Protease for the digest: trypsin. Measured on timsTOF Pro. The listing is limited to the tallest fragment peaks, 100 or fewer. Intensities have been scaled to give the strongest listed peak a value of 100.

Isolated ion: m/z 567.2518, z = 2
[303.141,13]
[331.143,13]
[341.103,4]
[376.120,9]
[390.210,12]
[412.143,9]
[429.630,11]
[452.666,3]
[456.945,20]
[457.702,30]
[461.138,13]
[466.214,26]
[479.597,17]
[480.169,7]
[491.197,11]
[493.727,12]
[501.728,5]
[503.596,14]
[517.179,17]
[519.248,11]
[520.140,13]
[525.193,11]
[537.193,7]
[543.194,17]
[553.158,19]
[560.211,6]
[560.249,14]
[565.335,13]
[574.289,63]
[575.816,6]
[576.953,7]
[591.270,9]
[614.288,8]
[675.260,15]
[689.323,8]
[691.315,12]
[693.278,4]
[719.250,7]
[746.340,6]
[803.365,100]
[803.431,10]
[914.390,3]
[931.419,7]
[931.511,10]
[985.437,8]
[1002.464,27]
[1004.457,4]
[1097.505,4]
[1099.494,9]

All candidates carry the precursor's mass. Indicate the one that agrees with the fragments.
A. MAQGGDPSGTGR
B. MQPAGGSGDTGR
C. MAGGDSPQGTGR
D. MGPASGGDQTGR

Option: A; peptide: MAQGGDPSGTGR.

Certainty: secure
Interpreted peaks:
y4 390.21
y6 +PS 574.29
y7 +D 689.32
y8 +G 746.34
y9 +G 803.37
y10 +Q 931.42
y10++ 466.21
y11 +A 1002.46
y11++ 501.73
b3 +MAQ 331.14
b6 +GGD 560.21
y10-NH3 914.39
y10-NH3++ 457.70
y11-NH3 985.44
b6-NH3 543.19